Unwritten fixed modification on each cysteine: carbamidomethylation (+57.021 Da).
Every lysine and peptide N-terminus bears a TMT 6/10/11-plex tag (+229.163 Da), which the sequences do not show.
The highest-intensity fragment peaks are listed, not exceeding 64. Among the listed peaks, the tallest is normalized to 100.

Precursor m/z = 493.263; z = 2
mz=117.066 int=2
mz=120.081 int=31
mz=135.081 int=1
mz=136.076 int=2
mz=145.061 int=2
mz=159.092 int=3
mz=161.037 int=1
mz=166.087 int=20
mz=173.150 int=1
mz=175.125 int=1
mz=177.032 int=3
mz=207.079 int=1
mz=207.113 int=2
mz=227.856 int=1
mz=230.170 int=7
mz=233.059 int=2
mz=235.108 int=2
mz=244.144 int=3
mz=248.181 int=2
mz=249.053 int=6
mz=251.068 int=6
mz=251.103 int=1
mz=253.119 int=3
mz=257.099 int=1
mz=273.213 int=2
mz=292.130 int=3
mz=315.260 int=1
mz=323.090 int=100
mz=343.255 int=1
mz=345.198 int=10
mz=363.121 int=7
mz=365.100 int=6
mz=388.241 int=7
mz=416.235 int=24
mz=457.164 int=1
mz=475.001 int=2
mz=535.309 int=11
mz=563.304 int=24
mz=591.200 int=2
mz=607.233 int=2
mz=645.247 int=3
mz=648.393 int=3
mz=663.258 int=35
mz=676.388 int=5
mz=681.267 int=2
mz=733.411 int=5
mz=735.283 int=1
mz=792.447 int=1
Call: DAFLGSF
Certainty: 99%
Explained intensity: 43%
Bond coverage: 6 of 6
Protein: Albumin (ALB, P02769)
Location: 347-353
Taxon: Bos taurus
Residues the ladder does not order: none
Annotated peaks: 120.081 = imm F, 166.087 = y1, 230.170 = tag ion, 235.108 = y2-H2O, 253.119 = y2, 292.130 = y3-H2O, 345.198 = b1, 388.241 = a2, 416.235 = b2, 535.309 = a3, 563.304 = b3, 648.393 = a4, 676.388 = b4, 733.411 = b5

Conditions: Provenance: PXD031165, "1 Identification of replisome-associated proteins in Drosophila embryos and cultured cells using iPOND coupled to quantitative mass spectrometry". Species: Drosophila melanogaster. Conditions of this sample: extract: iPOND streptavidin pull-down of EdU-labelled nascent chromatin; multiplexed conditions: EdU pulse and thymidine chase replicates. The digesting enzyme was trypsin. The experiment used HCD for fragmentation.